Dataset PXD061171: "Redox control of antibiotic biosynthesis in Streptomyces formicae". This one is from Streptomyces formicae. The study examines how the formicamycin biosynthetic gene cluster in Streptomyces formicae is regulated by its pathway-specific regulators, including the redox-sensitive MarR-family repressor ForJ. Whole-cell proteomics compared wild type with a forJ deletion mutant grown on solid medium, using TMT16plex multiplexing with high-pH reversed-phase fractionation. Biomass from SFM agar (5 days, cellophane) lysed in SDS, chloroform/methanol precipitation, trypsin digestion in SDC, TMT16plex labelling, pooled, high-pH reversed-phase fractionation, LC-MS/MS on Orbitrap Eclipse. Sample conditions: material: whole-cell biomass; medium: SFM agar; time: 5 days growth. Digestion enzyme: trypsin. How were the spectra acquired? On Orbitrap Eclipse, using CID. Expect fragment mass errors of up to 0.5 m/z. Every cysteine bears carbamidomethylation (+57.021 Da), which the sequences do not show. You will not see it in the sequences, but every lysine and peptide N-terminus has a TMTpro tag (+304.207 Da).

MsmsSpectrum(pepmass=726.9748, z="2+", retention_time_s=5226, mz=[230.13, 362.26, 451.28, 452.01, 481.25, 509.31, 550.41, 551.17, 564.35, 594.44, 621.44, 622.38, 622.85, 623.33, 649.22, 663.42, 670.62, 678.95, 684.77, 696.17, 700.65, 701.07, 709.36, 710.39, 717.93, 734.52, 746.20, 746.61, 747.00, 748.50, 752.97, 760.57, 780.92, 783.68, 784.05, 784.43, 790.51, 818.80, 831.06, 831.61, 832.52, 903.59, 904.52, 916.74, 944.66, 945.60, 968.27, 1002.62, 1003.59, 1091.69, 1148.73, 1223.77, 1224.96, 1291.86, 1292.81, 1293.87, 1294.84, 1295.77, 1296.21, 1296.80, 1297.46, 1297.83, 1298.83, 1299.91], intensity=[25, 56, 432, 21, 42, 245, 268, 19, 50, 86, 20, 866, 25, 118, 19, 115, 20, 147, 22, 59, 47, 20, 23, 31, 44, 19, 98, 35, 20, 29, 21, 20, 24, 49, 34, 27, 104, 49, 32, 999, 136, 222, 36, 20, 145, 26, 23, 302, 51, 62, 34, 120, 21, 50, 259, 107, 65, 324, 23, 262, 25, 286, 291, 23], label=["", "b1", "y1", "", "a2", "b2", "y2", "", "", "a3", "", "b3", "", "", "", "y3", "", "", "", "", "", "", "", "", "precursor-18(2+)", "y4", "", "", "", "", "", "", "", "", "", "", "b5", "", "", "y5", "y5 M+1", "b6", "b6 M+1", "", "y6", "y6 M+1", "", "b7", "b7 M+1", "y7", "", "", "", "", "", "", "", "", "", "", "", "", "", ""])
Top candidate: GFLPALVK
Estimated confidence: 0.50
Lower-ranked matches: GFLPAIVK - 0.50
Measured neutral mass: 1451.935 Da